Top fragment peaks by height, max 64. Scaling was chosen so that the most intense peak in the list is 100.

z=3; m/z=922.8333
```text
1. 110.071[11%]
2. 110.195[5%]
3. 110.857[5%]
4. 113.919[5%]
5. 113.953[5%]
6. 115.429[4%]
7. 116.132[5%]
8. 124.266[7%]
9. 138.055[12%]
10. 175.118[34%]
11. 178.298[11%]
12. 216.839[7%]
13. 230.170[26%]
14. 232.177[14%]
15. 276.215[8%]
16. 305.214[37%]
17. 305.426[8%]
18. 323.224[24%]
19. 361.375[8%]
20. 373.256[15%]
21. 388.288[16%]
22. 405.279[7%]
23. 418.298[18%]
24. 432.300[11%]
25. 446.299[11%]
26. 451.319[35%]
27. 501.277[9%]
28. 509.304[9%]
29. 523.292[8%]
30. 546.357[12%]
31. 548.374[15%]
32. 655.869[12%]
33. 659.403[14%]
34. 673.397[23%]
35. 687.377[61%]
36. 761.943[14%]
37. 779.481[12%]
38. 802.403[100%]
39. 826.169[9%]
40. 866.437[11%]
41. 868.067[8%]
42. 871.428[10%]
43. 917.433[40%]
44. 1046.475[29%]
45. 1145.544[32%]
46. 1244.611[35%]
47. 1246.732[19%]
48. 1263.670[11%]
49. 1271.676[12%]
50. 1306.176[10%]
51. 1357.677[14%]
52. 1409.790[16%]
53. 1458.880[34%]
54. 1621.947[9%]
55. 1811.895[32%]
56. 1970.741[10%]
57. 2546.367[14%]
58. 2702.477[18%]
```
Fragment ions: y1 = 175.118, tag ion = 305.214, y3 = 373.256, b2 = 523.292, b6^2 = 655.869, internal K[+304.2071]PE = 659.403, y6 = 687.377, b8^2 = 761.943, y7 = 802.403, y8 = 917.433, y9 = 1046.475, y10 = 1145.544, y11 = 1244.611, b6-CH4SO = 1246.732, b7 = 1409.790, b8-CH4SO = 1458.880, b9 = 1621.947, y16 = 1811.895
Plausible peptides:
- [+304.2071]-M[+15.9949]AK[+304.2071]PEEVLVVEN[+0.9840]DQGEVVR (99%)
PTMs: a TMTpro tag on the N-terminus, oxidation on M1, a TMTpro tag on K3 and deamidation on N12
Elemental formula: C107[13C]14H202N26[15N]4O40S
Error: +0.5 ppm
Matched intensity: 54%
Measured neutral mass: 2765.478 Da
Order not shown by the fragments: M1-A2, P4-E6, Q14-E16

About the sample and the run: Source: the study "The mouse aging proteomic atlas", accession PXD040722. Organism(s): Mus musculus. Conditions of this sample: strain: C57BL/6J; genotype: wild type; mixed in run: ages 6, 15, 24 and 30 months. Digestion of the proteins employed trypsin. The instrument was Orbitrap Fusion Lumos.